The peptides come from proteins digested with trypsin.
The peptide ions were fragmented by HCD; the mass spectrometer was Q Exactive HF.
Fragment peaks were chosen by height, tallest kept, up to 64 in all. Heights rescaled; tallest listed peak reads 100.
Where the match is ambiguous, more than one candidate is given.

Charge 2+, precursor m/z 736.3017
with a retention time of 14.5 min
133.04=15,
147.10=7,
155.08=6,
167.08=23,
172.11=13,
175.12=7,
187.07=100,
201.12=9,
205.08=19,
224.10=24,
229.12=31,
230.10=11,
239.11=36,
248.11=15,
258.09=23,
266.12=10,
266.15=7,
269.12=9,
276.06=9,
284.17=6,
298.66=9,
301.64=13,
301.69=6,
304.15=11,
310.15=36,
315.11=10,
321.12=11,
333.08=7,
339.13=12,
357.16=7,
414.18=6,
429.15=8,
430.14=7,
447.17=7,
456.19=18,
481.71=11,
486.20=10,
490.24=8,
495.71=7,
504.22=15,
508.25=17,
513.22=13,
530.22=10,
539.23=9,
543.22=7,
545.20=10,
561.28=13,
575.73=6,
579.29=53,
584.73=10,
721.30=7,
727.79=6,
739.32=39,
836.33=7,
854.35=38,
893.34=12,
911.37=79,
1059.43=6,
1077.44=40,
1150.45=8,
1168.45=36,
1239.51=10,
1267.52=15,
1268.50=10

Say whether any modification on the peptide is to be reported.
Yes, this peptide has carbamidomethylation on C7 and carbamidomethylation on C11.

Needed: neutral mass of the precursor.
Evaluating 2 × (m/z − 1.00728) gives 1470.589 Da.

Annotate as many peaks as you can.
{"y2-H2O": 187.07, "b9": 911.37, "b6": 579.29, "b7": 739.32, "b8": 854.35, "b11": 1168.45, "b3": 310.15, "b2": 239.11, "internal-VE": 229.12, "internal-PC(cam)": 258.09, "y2": 205.08, "b9²⁺": 456.19, "b5": 508.25, "b12": 1267.52, "imm C(cam)": 133.04, "b6-H2O": 561.28, "internal-PC(cam)-CO": 230.10, "y3": 304.15, "b11²⁺": 584.73, "internal-PC(cam)VE": 486.20, "internal-PTAC(cam)D": 545.20, "internal-GPC(cam)": 315.11, "internal-VE-CO": 201.12, "internal-C(cam)D": 276.06, "b11-H2O": 1150.45, "b5-H2O": 490.24, "internal-C(cam)DG": 333.08, "internal-PC(cam)V": 357.16, "y5-H2O": 543.22, "internal-C(cam)DGP": 430.14, "b10-H2O²⁺": 495.71, "b8-H2O": 836.33, "b11-H2O²⁺": 575.73, "internal-GP": 155.08, "parent-NH3²⁺": 727.79, "internal-GPC(cam)V": 414.18}

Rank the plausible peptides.
HTAPTAC(cam)DGPC(cam)VEG (confidence 99%)

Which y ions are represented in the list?
y2 and y3.

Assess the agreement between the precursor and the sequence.
Computed m/z 736.3007, giving +1.4 ppm error.

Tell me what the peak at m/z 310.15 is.
You are looking at b3 at m/z 310.15, which corresponds to the first 3 residues (HTA), charge 1+.